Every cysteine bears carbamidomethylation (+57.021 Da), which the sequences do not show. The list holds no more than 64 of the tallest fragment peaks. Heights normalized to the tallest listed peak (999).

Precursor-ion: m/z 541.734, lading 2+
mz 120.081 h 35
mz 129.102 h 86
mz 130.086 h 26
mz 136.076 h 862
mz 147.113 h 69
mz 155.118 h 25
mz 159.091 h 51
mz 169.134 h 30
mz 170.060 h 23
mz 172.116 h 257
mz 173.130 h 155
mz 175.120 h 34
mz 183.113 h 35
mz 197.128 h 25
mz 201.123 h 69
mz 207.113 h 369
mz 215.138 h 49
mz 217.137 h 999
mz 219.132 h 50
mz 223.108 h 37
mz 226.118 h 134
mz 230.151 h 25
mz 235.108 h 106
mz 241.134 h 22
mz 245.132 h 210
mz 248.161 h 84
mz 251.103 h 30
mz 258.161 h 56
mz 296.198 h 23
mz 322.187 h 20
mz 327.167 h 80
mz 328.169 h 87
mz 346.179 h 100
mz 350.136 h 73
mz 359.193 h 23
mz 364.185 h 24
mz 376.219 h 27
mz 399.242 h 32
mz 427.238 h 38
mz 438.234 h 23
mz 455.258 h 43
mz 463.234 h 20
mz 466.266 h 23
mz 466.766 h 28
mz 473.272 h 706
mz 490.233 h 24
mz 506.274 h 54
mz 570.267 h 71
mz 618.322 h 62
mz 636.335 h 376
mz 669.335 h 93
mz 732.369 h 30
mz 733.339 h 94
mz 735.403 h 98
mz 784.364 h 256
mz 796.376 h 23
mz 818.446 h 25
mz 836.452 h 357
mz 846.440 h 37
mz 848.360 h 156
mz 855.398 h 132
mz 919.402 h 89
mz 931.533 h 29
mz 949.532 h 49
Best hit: YADYTM(+15.99)FR (99%)
Modifications: oxidation on M6
Elemental formula: C49H67N11O15S
Explained intensity: 33%
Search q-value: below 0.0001
Precursor neutral mass: 1081.453 Da
Ion assignments: 175.120 y1; 322.187 y2; 570.267 y4; 733.339 y5; 848.360 y6; 919.402 y7; 235.108 b2; 350.136 b3; 506.274 y4-CH4SO; 669.335 y5-CH4SO; 784.364 y6-CH4SO; 855.398 y7-CH4SO; 207.113 a2; 120.081 Imm-F; 136.076 Imm-Y
Probable co-eluting peptide: MLTVYPQTK (2+), giving 147.113 y1; 245.132 b2; 248.161 y2; 346.179 b3; 376.219 y3; 473.272 y4; 636.335 y5; 735.403 y6; 836.452 y7; 949.532 y8

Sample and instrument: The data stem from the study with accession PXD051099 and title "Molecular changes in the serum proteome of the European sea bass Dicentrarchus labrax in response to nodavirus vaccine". The sample is from Dicentrarchus labrax. Serum proteins run briefly into SDS-PAGE, excised as a single band, trypsin digested; peptides separated by reverse-phase nanoLC (Vanquish Neo) and analysed label-free on an Orbitrap Exploris 480. Sample conditions: material: blood serum. The proteins had been digested by trypsin. The spectra were recorded on Orbitrap Exploris 480.